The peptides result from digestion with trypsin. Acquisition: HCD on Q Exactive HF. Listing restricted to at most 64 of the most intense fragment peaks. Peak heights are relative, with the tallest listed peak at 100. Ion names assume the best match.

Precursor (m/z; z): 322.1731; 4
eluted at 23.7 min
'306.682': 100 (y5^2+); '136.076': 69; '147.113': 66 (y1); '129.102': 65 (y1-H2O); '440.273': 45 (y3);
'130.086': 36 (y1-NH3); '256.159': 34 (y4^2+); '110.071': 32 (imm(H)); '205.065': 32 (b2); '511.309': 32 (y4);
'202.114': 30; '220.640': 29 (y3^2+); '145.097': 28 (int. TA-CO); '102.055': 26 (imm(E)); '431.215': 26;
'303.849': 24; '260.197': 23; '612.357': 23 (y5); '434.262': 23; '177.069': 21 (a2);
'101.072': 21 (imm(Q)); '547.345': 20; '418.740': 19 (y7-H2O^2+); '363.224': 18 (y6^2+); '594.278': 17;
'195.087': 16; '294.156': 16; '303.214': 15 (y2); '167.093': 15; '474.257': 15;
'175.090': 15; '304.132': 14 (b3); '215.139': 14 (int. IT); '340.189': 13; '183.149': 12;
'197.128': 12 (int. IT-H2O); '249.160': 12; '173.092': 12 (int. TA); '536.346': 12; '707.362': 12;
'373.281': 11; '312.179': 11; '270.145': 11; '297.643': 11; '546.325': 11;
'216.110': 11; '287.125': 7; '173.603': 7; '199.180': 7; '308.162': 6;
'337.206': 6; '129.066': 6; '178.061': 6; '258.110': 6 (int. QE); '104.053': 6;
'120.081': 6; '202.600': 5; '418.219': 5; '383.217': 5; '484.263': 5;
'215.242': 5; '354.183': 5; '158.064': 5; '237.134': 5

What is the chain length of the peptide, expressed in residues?
11 residues in total.

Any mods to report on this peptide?
The answer is no.

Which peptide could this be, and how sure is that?
TCVQEITAHRK
Conf.: almost certain, 99%
Likely also present: GHVHYLIK [z=3] - b2 195.087, y2 260.197, b3 294.156, y3 373.281, b4 431.215, y4 536.346, b5 594.278, b6 707.362